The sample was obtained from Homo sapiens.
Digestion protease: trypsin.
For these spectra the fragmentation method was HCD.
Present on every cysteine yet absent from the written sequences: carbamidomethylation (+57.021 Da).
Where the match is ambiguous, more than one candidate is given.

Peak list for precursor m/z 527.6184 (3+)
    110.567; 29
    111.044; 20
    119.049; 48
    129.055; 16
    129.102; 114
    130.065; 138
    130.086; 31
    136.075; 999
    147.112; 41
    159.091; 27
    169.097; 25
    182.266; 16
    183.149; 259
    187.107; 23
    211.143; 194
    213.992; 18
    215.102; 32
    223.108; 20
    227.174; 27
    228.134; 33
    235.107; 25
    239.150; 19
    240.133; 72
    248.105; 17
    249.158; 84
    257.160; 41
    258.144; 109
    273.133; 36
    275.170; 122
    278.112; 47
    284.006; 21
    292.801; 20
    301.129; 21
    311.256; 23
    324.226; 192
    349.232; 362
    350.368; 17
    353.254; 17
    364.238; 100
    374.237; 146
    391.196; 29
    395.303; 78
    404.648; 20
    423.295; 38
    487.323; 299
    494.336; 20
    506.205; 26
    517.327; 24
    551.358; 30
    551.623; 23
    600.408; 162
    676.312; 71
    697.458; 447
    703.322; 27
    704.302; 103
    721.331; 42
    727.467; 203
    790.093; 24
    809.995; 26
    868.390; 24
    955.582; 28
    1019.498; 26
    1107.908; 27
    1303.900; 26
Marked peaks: 147.112: y1 | 275.170: y2 | 374.237: y3 | 487.323: y4 | 600.408: y5 | 697.458: y6 | 349.232: y6^2 | 391.196: b3 | 721.331: b6 | 129.102: y1-H2O | 130.086: y1-NH3 | 257.160: y2-H2O | 258.144: y2-NH3 | 703.322: b6-H2O | 704.302: b6-NH3 | 249.158: a2 | 183.149: internal PL-CO | 211.143: internal PL | 227.174: internal LL | 228.134: internal VQ | 273.133: internal NW-CO | 278.112: internal YN | 301.129: internal NW | 324.226: internal PLL | 423.295: internal PLLV | 136.075: immonium Y | 159.091: immonium W
Best candidate: IYNWSGYPLLVQK 99%
Molecular formula: C77H113N17O19
Mass error: -4.1 ppm
Backbone bonds with an ion: 8 of 12
Protein: Phospholipase B-like 1 (PLBD1, Q6P4A8)
Residues: 409-421
Neutral mass: 1579.833 Da
Order not fixed by the main ion series: I1-N3, W4-G6